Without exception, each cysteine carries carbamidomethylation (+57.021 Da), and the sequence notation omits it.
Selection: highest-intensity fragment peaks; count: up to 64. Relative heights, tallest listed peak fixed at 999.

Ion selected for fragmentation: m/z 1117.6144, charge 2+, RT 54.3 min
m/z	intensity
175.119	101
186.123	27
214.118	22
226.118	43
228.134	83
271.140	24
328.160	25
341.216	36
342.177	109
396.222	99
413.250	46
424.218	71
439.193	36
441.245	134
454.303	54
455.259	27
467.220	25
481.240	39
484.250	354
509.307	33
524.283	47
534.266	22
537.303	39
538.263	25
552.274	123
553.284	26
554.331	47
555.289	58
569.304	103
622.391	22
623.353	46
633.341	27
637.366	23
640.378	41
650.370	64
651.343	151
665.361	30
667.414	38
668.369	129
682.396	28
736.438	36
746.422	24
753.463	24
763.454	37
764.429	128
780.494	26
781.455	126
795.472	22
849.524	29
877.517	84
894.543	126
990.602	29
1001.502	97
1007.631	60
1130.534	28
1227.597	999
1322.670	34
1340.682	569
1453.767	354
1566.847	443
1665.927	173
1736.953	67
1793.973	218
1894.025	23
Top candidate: GGLNVGAVLILPEGFELAPPDR
Confidence in the match: 0.99
Not ruled out: none in contention
Calculated mass: 2233.2107 Da
Mass error: +1.6 ppm
Intensity explained: 84%
Ion assignments:
175.119	101	y1
186.123	27	internal NV-CO
214.118	22	internal NV
226.118	43	?
228.134	83	b3
271.140	24	internal NVG
328.160	25	?
341.216	36	internal GAVL
342.177	109	b4
396.222	99	?
413.250	46	a5
424.218	71	b5-NH3
439.193	36	?
441.245	134	b5
454.303	54	?
455.259	27	?
467.220	25	y4-NH3
481.240	39	b6-NH3
484.250	354	y4
509.307	33	?
524.283	47	?
534.266	22	?
537.303	39	?
538.263	25	y5-NH3
552.274	123	b7-NH3
553.284	26	?
554.331	47	?
555.289	58	y5
569.304	103	b7
622.391	22	?
623.353	46	?
633.341	27	?
637.366	23	?
640.378	41	a8
650.370	64	?
651.343	151	b8-NH3
665.361	30	?
667.414	38	?
668.369	129	b8
682.396	28	?
736.438	36	?
746.422	24	?
753.463	24	a9
763.454	37	?
764.429	128	b9-NH3
780.494	26	?
781.455	126	b9
795.472	22	?
849.524	29	?
877.517	84	b10-NH3
894.543	126	b10
990.602	29	b11-NH3
1001.502	97	y9
1007.631	60	b11
1130.534	28	?
1227.597	999	y11
1322.670	34	y12-H2O
1340.682	569	y12
1453.767	354	y13
1566.847	443	b16
1665.927	173	y15
1736.953	67	y16
1793.973	218	y17
1894.025	23	?

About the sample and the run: The sample was sourced from Nicotiana benthamiana. Recorded for this sample: material: leaf; treatment: biotin labelling; time: 2 h; extract: streptavidin enrichment of biotinylated proteins. Proteolysis was carried out with trypsin. The mass spectrometer used was Q Exactive, with HCD as the fragmentation method.